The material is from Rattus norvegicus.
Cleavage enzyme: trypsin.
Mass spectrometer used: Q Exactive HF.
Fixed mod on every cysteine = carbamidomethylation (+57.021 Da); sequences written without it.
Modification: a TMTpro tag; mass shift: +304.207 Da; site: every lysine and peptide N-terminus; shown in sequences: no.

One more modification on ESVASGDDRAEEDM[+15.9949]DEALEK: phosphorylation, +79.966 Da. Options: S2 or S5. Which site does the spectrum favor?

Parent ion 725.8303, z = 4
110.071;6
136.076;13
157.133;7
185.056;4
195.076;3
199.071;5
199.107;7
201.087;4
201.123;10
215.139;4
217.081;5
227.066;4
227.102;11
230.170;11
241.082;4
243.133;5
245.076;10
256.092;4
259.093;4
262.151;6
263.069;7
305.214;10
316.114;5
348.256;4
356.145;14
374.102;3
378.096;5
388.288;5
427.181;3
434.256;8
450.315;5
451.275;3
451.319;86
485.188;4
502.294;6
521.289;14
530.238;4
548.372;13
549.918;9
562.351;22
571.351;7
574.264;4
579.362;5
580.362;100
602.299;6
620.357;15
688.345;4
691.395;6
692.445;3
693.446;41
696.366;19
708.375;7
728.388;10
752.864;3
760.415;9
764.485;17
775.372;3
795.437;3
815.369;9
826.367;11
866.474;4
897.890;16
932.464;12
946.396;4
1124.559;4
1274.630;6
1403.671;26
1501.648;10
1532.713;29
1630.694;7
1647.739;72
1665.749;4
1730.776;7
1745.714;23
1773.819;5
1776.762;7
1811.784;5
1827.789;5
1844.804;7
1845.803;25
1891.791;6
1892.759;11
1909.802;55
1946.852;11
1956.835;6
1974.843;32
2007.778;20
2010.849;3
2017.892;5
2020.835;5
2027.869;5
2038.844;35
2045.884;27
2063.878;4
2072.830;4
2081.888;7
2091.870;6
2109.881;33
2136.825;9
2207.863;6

The site is S5: ESVAS[+79.9663]GDDRAEEDM[+15.9949]DEALEK. b2 at 521.289, b3 at 620.357 and b4 at 691.395 will fit S5 but will not fit S2.

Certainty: 0.99
Explained peaks:
internal AE	201.087
internal LE-CO	215.139
internal ED-CO	217.081
internal ED-H2O	227.066
internal EE-H2O	241.082
internal LE	243.133
internal ED	245.076
internal EE	259.093
internal DM[+15.9949]	263.069
whole tag	305.214
internal DEA	316.114
internal DM[+15.9949]D	378.096
b1	434.256
y1	451.319
b2	521.289
y2-H2O	562.351
y2	580.362
b9-H3PO4(2+)	602.299
b3	620.357
b4	691.395
y3	693.446
b5-H3PO4	760.415
y4	764.485
b14-H3PO4(2+)	897.890
b7-H3PO4	932.464
b10-H3PO4	1274.630
b11-H3PO4	1403.671
b11	1501.648
b12-H3PO4	1532.713
b12	1630.694
b13-H3PO4	1647.739
b13	1745.714
b14	1892.759
b15-H3PO4	1909.802
b15	2007.778
b16-H3PO4	2038.844
b16-CH4SO	2072.830
b17-H3PO4	2109.881
b16	2136.825
b17	2207.863